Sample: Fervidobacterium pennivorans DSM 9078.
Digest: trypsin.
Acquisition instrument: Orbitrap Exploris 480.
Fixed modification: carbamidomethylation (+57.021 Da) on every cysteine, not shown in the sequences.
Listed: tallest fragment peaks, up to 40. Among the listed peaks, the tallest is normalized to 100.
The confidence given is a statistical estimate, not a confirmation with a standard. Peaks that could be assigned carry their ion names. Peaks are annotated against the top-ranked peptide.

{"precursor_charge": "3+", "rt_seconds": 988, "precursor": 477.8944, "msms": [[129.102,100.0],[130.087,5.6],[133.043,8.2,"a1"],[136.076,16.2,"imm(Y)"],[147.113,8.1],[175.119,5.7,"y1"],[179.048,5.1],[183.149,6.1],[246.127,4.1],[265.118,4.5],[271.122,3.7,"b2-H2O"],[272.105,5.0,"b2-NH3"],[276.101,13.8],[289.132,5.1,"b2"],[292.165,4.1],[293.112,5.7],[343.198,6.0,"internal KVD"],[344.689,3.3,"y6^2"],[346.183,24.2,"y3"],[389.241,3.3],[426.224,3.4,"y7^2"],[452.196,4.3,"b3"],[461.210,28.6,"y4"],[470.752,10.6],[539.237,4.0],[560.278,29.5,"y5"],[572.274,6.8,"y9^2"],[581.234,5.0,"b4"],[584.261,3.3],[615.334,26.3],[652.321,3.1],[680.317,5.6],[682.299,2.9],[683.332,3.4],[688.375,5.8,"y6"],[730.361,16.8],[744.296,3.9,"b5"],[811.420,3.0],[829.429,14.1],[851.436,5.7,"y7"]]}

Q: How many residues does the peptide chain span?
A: 11 residues.

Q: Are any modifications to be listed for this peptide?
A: Nope.

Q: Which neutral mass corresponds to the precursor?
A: That works out to 1430.661 Da: (m/z − 1.00728) × 3.

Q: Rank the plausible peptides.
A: CKYEYKVDGNR
Est. probability: 98%
Other possibilities: none